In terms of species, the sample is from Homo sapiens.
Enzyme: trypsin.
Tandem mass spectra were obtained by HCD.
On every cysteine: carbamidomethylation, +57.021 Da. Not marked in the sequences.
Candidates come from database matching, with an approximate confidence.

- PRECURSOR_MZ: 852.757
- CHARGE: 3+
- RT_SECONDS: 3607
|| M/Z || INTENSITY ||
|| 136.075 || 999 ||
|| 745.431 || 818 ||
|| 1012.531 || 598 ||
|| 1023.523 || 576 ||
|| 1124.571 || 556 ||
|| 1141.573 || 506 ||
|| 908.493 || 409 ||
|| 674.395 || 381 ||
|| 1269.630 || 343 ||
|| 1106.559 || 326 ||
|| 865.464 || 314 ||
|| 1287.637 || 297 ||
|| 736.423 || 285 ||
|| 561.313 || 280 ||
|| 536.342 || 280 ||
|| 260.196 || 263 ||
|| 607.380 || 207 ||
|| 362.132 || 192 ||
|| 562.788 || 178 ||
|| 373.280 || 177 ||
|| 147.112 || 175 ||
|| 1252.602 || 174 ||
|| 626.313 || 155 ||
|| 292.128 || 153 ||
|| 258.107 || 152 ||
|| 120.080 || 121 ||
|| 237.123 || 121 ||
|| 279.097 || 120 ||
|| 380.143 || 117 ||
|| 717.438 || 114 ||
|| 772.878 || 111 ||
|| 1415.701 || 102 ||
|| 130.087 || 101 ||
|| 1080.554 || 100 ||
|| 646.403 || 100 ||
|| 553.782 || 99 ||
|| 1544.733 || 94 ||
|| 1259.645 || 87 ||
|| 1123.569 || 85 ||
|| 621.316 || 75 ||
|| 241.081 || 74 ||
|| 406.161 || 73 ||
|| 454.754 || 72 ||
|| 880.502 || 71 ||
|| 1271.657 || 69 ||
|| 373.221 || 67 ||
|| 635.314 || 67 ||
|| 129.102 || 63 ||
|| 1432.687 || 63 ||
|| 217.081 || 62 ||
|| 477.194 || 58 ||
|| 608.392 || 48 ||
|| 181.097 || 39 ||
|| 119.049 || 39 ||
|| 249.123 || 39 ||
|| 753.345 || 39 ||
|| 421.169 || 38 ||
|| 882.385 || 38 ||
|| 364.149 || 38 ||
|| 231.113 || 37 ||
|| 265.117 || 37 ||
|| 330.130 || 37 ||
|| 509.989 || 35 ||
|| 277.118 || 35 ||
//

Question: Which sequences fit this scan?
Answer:
1) RLYQLAYDTYQEFEEAYILK - 99%

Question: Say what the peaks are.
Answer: immonium F 120.08 | y1-H2O 129.10 | y1-NH3 130.09 | immonium Y 136.08 | y1 147.11 | DT internal 217.08 | TY-CO internal 237.12 | EF-CO internal 249.12 | QE internal 258.11 | y2 260.20 | TY internal 265.12 | EF internal 277.12 | YD internal 279.10 | YQ internal 292.13 | EEA internal 330.13 | YDT-H2O internal 362.13 | EAY internal 364.15 | b6++ 373.22 | y3 373.28 | YDT internal 380.14 | EFE internal 406.16 | YQE internal 421.17 | b7++ 454.75 | FEEA internal 477.19 | y4 536.34 | b9-H2O++ 553.78 | b4 561.31 | b9++ 562.79 | y5 607.38 | y10-H2O++ 626.31 | y10++ 635.31 | a5 646.40 | b5 674.40 | a6 717.44 | y6 736.42 | b6 745.43 | y7 865.46 | a7 880.50 | b7 908.49 | y8 1012.53 | b8 1023.52 | b9-H2O 1106.56 | y9-H2O 1123.57 | b9 1124.57 | y9 1141.57 | y10-NH3 1252.60 | a10 1259.65 | y10 1269.63 | b10 1287.64 | b11 1415.70 | y11 1432.69 | b12 1544.73

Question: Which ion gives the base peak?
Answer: The ion at m/z 136.075 is immonium Y, corresponding to the immonium ion of tyrosine.